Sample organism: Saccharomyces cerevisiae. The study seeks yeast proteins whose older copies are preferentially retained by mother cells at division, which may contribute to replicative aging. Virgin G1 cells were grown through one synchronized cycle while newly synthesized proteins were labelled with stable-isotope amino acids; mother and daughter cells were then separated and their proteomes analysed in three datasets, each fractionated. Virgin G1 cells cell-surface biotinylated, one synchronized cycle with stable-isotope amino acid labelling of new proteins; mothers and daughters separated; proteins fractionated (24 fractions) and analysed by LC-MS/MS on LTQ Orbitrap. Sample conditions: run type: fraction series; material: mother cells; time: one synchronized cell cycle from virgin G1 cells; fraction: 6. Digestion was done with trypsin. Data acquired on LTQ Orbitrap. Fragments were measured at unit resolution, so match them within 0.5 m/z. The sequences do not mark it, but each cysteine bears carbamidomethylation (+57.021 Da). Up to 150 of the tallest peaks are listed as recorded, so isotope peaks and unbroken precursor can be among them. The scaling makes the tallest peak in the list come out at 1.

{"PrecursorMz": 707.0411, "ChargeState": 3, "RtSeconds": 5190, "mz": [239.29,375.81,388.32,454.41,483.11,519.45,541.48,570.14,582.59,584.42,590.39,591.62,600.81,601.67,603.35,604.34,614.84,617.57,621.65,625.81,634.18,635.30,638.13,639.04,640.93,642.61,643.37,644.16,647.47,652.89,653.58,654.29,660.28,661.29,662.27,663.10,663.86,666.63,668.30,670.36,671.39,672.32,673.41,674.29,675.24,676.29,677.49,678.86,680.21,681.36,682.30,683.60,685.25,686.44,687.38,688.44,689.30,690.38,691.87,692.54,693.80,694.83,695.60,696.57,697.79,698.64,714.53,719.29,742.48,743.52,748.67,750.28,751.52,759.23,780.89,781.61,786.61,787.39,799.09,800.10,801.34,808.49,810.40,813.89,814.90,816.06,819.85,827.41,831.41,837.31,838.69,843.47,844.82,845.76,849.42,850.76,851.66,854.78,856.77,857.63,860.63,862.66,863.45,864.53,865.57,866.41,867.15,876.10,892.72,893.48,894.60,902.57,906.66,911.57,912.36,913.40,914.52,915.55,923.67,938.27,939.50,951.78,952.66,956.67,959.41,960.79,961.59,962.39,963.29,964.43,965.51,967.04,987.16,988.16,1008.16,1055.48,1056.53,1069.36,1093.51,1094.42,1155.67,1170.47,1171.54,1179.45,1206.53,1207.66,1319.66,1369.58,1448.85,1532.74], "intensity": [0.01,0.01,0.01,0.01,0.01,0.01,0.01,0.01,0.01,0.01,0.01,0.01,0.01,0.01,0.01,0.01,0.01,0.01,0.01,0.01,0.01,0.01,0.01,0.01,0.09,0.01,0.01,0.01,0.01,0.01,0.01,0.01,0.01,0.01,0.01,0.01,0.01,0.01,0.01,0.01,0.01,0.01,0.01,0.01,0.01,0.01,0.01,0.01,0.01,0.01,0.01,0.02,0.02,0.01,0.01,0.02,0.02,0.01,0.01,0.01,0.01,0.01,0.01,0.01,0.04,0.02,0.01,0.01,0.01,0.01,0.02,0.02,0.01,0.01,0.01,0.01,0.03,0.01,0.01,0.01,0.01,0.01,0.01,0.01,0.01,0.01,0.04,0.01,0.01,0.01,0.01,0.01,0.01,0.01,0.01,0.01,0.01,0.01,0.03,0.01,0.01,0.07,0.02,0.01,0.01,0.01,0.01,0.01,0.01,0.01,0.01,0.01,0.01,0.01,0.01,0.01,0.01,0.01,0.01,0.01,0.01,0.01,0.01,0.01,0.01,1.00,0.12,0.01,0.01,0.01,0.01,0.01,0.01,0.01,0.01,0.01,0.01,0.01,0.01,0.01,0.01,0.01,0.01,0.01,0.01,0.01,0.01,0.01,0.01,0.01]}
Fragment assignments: 640.93 is y16+++, 960.79 is y16++
Possible peptides:
#1 AKPFNIEIIEVDCSDIKK (prob. 0.60)